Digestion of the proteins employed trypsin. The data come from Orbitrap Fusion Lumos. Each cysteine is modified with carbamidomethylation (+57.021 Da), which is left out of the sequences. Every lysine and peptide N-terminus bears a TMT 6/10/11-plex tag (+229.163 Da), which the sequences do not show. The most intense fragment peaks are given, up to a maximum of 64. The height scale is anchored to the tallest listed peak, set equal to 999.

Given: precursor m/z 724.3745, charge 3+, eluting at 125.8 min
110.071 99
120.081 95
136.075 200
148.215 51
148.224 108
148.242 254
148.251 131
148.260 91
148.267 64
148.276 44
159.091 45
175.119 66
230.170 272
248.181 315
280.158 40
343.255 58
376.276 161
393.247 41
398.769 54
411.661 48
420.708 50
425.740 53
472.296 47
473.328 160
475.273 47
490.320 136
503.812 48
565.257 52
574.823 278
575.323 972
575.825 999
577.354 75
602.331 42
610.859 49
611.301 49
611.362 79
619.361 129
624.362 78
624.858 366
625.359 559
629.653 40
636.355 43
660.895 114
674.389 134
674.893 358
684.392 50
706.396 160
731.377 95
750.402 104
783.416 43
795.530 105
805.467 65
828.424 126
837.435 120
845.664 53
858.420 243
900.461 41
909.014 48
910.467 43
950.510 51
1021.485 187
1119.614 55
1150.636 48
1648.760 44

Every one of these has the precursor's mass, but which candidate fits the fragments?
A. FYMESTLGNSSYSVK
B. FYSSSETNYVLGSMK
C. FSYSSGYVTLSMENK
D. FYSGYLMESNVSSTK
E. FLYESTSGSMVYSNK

Choice C, FSYSSGYVTLSMENK. Matching b and y ions: 1 for A, 1 for B, 10 for C, 1 for D and 3 for E.

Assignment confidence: 99%
Fragment annotation: y1 (376.276) | y2 (490.320) | y3 (619.361) | y4 (750.402) | y5 (837.435) | y6 (950.510) | y8 (1150.636) | y8^2 (575.825) | b6 (858.420) | b7 (1021.485) | y3-17 (602.331) | imm F (120.081) | imm Y (136.075) | whole tag (230.170)